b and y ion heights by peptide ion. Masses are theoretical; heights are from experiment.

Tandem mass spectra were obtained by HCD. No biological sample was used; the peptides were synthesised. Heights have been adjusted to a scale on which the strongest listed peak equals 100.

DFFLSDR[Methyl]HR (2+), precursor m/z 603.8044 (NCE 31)
175.119|42 y1
263.103|29 b2
299.164|4 y4(2+)
312.178|17 y2
342.680|2 y5(2+)
399.222|3 y6(2+)
410.171|22 b3
472.757|10 y7(2+)
482.295|13 y3
523.255|5 b4
546.291|100 y8(2+)
610.287|4 b5
684.354|4 y5
725.314|1 b6
797.438|3 y6
895.431|7 b7
1032.490|19 b8

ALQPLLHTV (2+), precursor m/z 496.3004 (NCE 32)
110.071|19 H immonium
118.086|3 y1
185.128|46 b2
219.134|13 y2
291.684|2 y5(2+)
313.187|16 b3
340.211|8 y6(2+)
356.193|60 y3
469.277|21 y4
582.361|12 y5
679.414|100 y6
807.472|2 y7

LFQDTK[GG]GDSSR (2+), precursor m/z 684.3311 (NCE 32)
175.119|6 y1
261.160|20 b2
262.151|3 y2
349.183|28 y3
382.188|3 y6(2+)
389.218|7 b3
432.712|5 y7(2+)
464.210|8 y4
504.245|5 b4
521.231|59 y5
554.255|9 y9(2+)
627.789|27 y10(2+)
763.369|27 y6
864.417|43 y7
979.444|100 y8
1107.503|76 y9
1254.571|11 y10

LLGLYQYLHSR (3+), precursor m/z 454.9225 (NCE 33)
175.119|13 y1
200.109|3 y3(2+)
227.175|24 b2
256.651|1 y4(2+)
262.151|29 y2
284.197|16 b3
338.182|4 y5(2+)
399.210|50 y3
402.212|8 y6(2+)
483.743|38 y7(2+)
512.294|52 y4
540.285|8 y8(2+)
568.796|27 y9(2+)
625.338|6 y10(2+)
675.357|100 y5
803.416|62 y6
966.479|42 y7
1079.563|1 y8
1136.585|3 y9